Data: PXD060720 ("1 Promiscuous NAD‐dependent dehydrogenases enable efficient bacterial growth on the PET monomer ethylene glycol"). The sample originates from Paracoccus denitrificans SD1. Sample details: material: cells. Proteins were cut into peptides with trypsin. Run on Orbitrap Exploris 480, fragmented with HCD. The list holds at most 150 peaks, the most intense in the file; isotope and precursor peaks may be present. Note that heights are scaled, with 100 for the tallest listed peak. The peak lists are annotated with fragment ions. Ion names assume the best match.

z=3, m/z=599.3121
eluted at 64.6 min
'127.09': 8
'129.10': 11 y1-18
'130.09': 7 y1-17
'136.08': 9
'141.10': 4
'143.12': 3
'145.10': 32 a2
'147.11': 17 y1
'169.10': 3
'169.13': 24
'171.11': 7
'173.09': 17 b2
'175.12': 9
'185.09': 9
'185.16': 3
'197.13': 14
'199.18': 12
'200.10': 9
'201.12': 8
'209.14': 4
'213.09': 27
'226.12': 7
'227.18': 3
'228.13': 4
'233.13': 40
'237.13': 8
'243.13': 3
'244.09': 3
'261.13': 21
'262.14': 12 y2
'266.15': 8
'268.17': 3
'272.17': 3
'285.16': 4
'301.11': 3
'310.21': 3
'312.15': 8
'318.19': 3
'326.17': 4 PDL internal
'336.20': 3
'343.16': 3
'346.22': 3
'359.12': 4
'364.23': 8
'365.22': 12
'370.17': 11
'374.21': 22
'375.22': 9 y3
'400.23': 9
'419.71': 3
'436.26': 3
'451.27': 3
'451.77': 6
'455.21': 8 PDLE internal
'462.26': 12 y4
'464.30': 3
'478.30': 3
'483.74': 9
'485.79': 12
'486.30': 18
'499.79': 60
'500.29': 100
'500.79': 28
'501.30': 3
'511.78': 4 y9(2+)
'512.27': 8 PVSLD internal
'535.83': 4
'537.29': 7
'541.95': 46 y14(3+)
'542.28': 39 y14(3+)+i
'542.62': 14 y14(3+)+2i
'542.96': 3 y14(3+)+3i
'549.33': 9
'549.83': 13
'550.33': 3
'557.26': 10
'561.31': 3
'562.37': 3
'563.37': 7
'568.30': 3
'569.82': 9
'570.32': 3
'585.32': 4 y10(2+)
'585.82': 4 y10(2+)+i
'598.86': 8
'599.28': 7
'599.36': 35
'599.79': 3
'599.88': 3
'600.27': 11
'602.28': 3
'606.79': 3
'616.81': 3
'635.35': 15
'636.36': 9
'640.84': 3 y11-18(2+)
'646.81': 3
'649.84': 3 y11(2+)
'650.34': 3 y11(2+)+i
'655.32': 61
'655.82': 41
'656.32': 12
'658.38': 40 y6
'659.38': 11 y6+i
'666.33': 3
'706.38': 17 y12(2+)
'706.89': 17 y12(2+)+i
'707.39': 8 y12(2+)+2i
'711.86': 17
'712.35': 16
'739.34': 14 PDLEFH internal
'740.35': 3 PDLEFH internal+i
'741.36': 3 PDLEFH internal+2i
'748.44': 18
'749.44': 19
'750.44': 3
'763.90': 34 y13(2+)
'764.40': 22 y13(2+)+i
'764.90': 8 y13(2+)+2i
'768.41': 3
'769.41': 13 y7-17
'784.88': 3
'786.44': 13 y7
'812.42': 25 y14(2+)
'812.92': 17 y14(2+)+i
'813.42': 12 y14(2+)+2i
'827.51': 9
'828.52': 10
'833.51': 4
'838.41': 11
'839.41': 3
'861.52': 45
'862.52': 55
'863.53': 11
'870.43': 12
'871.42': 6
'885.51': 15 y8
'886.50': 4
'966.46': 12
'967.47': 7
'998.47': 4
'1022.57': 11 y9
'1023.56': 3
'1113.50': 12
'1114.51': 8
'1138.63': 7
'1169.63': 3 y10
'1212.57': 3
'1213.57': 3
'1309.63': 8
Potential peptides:
1) ATPDLEFHVQPVSLDK [confident, 99%]
Theoretical neutral mass: 1794.9152 Da
Mass error: -0.4 ppm
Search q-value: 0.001
Protein: Glucose-methanol-choline oxidoreductase (Pden_1712, A1B2R5)
Protein positions: 355-370
Species: Paracoccus denitrificans
Precursor neutral mass: 1794.914 Da
Residues the ladder does not order: A1-T2, P11-V12